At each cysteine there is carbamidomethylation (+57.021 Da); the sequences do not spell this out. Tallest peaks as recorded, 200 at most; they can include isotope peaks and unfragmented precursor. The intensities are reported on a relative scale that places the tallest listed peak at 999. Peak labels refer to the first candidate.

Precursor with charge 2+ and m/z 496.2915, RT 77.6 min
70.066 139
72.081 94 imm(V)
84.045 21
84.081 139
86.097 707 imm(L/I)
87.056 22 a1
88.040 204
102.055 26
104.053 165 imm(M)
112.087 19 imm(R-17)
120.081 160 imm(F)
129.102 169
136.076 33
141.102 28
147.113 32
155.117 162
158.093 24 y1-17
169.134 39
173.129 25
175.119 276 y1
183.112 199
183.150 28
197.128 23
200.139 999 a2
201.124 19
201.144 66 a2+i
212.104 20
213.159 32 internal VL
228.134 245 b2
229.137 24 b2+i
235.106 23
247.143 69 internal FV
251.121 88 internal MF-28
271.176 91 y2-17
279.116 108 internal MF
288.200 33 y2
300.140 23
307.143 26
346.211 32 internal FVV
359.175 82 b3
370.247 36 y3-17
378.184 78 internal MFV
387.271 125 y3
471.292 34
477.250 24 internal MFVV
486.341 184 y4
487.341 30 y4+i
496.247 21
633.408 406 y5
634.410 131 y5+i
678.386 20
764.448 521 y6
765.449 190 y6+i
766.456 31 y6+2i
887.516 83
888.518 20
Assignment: NLMFVVLR
How sure: almost certain, 99%
Formula: C46H78N12O10S; Calculated monoisotopic mass: 990.5685 Da; Precursor error: -0.0 ppm

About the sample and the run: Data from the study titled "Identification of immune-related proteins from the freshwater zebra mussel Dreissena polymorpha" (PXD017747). The biological source of the sample is Dreissena polymorpha. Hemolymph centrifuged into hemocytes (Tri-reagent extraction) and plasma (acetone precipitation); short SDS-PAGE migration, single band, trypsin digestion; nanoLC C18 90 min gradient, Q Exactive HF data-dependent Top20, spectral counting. Enzymatic digestion was performed using trypsin. Measurements were performed with Q Exactive HF as the instrument.